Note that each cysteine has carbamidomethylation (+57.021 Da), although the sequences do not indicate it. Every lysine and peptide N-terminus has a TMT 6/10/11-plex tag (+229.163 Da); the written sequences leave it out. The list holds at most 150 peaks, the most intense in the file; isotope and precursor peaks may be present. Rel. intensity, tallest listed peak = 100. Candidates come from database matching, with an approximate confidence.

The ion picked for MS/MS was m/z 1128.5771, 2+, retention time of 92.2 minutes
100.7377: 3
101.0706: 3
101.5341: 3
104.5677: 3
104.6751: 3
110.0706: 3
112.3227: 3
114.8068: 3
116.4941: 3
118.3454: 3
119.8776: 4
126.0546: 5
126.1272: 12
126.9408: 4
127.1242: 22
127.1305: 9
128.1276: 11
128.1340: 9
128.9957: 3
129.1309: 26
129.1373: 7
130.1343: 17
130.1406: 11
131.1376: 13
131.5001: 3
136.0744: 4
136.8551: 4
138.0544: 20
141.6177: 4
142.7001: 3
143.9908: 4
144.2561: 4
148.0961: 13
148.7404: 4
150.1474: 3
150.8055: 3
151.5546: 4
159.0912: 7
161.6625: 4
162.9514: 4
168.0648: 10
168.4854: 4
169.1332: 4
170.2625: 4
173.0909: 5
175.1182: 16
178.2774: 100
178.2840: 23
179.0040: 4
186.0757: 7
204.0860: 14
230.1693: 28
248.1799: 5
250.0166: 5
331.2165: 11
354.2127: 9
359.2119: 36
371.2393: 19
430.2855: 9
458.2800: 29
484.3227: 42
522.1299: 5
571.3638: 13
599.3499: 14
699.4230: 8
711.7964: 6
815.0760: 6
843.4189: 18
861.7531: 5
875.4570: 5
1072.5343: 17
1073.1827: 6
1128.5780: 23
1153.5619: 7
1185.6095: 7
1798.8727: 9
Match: EVLQEEDLIDEDDIPVR (prob. 99%)
Mods: only the fixed ones
Molecular formula: C94[13C]4H159N22[15N]O37
Theoretical neutral mass: 2255.1372 Da
Error: +1.1 ppm
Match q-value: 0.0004
Precursor neutral mass: 2255.140 Da
Order not shown by the fragments: E5-D7, I9-D10, E11-D12, P15-V16
Identified fragments:
484.3227,y4
359.2119,b1
458.2800,b2
230.1693,cleaved tag
129.1309,reporter
1128.5780,parent++
127.1242,reporter
371.2393,y3
843.4189,y7
1072.5343,b7
130.1343,reporter
175.1182,y1
599.3499,y5
131.1376,reporter
571.3638,b3
126.1272,reporter
331.2165,a1
128.1276,reporter
130.1406,reporter
1798.8727,y15
430.2855,a2
128.1340,reporter
127.1305,reporter
354.2127,y3-NH3
699.4230,b4
129.1373,reporter
1185.6095,b8
101.0706,immonium Q

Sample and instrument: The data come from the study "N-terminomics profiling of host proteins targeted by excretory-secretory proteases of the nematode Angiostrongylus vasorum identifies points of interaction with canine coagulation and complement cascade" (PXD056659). Organisms in this study: Canis lupus familiaris and Angiostrongylus vasorum. Conditions of this sample: material: serum; health: healthy; tmt channels: Angiostrongylus vasorum ESP-treated and PBS control, 5 dogs each; extract: post-polymer N-terminal peptides (TAILS). Digestion enzyme: trypsin. MS instrument: Orbitrap Fusion Lumos | fragmentation: HCD.